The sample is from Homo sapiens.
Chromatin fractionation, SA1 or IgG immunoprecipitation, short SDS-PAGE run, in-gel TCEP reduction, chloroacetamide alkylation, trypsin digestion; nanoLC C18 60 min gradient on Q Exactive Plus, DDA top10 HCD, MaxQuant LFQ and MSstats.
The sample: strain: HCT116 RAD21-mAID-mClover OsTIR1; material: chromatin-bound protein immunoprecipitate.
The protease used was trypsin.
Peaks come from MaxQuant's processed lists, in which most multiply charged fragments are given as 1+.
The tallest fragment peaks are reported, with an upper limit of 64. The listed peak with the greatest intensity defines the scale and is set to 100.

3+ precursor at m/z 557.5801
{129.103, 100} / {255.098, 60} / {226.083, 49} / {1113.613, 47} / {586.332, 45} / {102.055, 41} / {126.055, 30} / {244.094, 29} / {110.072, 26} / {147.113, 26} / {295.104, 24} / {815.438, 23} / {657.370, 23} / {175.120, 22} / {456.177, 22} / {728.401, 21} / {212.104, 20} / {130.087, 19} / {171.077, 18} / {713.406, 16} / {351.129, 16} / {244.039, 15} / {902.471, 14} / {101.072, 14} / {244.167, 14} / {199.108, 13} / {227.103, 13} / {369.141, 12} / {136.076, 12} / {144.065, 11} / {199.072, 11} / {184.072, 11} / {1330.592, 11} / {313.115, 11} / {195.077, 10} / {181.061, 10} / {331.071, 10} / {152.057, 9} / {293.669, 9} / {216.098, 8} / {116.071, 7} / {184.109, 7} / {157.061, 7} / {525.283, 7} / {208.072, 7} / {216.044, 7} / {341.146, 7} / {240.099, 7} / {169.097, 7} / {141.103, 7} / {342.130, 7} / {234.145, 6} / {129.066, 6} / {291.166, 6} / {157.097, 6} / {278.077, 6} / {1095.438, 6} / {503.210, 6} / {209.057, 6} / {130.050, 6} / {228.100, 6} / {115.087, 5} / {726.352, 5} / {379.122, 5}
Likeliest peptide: ENPEEDEDQRNPAK
Match probability: 90%
Modified residues: none
Molecular formula: C66H103N21O30
Share of listed intensity explained: 31%
Cleavages seen: 4 of 13
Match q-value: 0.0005
Protein: Sterol O-acyltransferase 1 (SOAT1, P35610)
Measured neutral mass: 1669.718 Da
Peak annotations:
imm. Q 101.072
a1 102.055
y1-H2O 129.103
y1-NH3 130.087
y1 147.113
a2 216.098
b2-H2O 226.083
b2 244.094
b3 341.146
y6 713.406
y11 1330.592